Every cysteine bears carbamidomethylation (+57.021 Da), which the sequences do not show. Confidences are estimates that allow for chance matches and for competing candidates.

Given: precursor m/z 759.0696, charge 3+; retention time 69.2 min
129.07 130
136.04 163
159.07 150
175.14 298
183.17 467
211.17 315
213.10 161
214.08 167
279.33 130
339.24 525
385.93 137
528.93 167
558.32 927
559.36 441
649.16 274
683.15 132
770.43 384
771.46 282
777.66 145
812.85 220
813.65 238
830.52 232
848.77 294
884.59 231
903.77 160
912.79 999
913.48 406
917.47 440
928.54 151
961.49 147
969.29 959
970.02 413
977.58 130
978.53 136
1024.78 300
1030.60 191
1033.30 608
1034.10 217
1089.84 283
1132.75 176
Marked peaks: y1 at 175.14; a2 at 183.17; b2 at 211.17; b3 at 339.24; y10++ at 649.16; y13++ at 777.66; y14++ at 812.85; y15++ at 848.77; y17++ at 912.79; y7 at 928.54; b11-H2O at 961.49; y18++ at 969.29; y19++ at 1033.30; y20++ at 1089.84
Best hit: PLQLGAAAAADRPDVQELFHR (99%)
Modified residues: none
Share of listed intensity explained: 46%
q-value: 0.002
Measured neutral mass: 2274.187 Da
Order not shown by the fragments: G5-A6, A9-D11, R12-D14, V15-H20

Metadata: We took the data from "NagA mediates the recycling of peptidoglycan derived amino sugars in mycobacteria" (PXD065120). The sample is from Mycolicibacterium smegmatis. Protein digestion was performed with trypsin. Which instrument? Orbitrap Fusion. MS2 resolution: low (0.5 m/z tolerance).